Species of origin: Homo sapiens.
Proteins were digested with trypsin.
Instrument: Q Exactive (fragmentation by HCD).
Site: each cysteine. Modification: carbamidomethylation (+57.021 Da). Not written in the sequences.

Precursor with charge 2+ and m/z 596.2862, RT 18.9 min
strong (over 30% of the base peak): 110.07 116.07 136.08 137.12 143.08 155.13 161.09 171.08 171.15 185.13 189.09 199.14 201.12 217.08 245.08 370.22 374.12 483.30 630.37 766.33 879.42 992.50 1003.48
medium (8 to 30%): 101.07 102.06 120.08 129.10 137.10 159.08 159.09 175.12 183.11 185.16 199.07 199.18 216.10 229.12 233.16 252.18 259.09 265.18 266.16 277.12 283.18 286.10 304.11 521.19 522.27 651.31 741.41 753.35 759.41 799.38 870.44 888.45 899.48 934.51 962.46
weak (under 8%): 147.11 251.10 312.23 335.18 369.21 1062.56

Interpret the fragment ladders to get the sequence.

Precursor neutral mass is 1190.558 Da (m/z 596.2862, charge state 2+).

y series read C-terminus first; origin at water plus a proton (19.018):
y1 155.13: +136.11 = K(+8.01)
y2 283.18: +128.05 = Q
y3 370.22: +87.04 = S
y4 483.30: +113.08 = L/I
y5 630.37: +147.07 = F
y6 759.41: +129.04 = E
y7 888.45: +129.04 = E
y8 1003.48: +115.03 = D
From the end of the y ladder to the whole peptide (MH+): 188.09 = a gap, perhaps S + T

b-ion series, N-terminus onward, starting at 1.007 (a proton):
b2 189.09: +188.08 = a gap, perhaps S + T
b3 304.11: +115.02 = D

The steps fix [gap 188.08]DEEFLSQK(+8), where a mass stands for residues that they leave open. L stands for leucine or isoleucine, which have the same mass.

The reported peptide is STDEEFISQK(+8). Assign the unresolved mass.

ST accounts for the 188.08 gap (calc. 188.080).
Its calculated mass is 1190.555 Da, and the precursor gives 1190.558.

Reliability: firm
Peak identities: 101.07 Q immonium | 102.06 E immonium | 120.08 F immonium | 137.12 y1-H2O | 155.13 y1 | 161.09 a2 | 171.08 b2-H2O | 189.09 b2 | 265.18 y2-H2O | 266.16 y2-NH3 | 283.18 y2 | 286.10 b3-H2O | 304.11 b3 | 370.22 y3 | 374.12 internal DEE | 483.30 y4 | 521.19 internal DEEF | 630.37 y5 | 741.41 y6-H2O | 759.41 y6 | 870.44 y7-H2O | 888.45 y7 | 1003.48 y8